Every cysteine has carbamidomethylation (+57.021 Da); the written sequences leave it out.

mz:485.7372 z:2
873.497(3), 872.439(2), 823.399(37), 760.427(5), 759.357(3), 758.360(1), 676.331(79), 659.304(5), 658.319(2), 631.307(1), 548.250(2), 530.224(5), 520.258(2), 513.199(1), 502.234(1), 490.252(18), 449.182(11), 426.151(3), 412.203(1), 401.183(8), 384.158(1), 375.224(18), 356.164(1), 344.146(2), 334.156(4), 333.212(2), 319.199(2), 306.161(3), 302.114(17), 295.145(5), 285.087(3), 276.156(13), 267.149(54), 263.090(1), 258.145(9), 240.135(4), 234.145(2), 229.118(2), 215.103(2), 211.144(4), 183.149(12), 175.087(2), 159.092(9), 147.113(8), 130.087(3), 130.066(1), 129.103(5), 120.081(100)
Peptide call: FFWDVEK 99%
Modified residues: none | Molecular formula: C49H63N9O12 | Precursor mass error: +0.2 ppm | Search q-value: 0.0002 | From protein: 17S U2 SnRNP complex component HTATSF1 (LOC113492464, A0A7E5VBV9) | Residues: 180-186
Labelled peaks: [(120.081, "immonium F"), (129.103, "y1-H2O"), (130.087, "y1-NH3"), (147.113, "y1"), (159.092, "immonium W"), (215.103, "internal DV"), (229.118, "internal VE"), (258.145, "y2-H2O"), (267.149, "a2"), (276.156, "y2"), (295.145, "b2"), (302.114, "internal WD"), (306.161, "internal FW-CO"), (334.156, "internal FW"), (344.146, "internal DVE"), (375.224, "y3"), (401.183, "internal WDV"), (412.203, "y6^2"), (449.182, "internal FWD"), (490.252, "y4"), (530.224, "internal WDVE"), (548.250, "internal FWDV"), (658.319, "y5-H2O"), (659.304, "y5-NH3"), (676.331, "y5"), (823.399, "y6")]

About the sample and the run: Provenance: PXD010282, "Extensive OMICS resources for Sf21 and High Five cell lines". Species listed for the study: Spodoptera frugiperda and Trichoplusia ni. Digestion protease: trypsin. Processing: isotope clusters collapsed and converted to charge 1; other peaks left as measured.